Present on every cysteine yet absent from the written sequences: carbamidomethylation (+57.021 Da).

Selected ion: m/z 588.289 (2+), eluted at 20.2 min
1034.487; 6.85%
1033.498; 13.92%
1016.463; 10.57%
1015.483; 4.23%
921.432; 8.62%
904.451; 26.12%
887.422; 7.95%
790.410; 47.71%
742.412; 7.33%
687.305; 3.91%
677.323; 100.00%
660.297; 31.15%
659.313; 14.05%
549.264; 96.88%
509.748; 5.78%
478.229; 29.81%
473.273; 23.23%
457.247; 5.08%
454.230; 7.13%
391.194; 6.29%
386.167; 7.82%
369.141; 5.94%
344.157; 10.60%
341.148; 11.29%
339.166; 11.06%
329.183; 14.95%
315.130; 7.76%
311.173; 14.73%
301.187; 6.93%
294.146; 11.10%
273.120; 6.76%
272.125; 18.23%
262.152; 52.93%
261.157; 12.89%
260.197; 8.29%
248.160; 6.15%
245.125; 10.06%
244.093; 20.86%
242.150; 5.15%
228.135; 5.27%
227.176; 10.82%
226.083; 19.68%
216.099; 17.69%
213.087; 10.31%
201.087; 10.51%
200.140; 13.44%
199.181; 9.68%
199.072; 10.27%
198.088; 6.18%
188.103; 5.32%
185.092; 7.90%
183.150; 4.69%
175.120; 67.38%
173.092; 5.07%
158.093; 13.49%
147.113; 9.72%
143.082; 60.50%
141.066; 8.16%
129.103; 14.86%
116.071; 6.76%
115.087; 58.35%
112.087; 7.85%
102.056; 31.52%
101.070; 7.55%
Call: AAENLQASESR [99%]
Mods: none
Formula: C46H78N16O20
Intensity explained: 75%
Bonds covered: 9 of 10
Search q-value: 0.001
Observed mass: 1174.563 Da
Stretches of unproven order: none
Assignments: 101.07 = imm(Q) | 102.06 = imm(E) | 112.09 = imm(R-NH3) | 115.09 = a2 | 143.08 = b2 | 158.09 = y1-NH3 | 173.09 = AE-CO internal | 175.12 = y1 | 200.14 = NL-CO internal | 201.09 = AE internal | 216.10 = EN-CO internal | 226.08 = EN-H2O internal | 228.14 = NL internal | 242.15 = LQ internal | 244.09 = EN internal | 245.13 = y2-NH3 | 262.15 = y2 | 272.13 = b3 | 315.13 = AEN internal | 339.17 = y6++ | 369.14 = b4-NH3 | 386.17 = b4 | 391.19 = y3 | 478.23 = y4 | 549.26 = y5 | 659.31 = y6-H2O | 660.30 = y6-NH3 | 677.32 = y6 | 790.41 = y7 | 887.42 = y8-NH3 | 904.45 = y8 | 1015.48 = y9-H2O | 1016.46 = y9-NH3 | 1033.50 = y9

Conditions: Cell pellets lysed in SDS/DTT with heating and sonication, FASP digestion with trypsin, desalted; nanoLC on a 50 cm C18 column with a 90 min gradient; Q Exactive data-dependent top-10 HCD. The sample: organism: Treponema sp. T19; material: cell pellet. Peptides were generated by digestion with trypsin. Measurements were performed with Q Exactive as the instrument.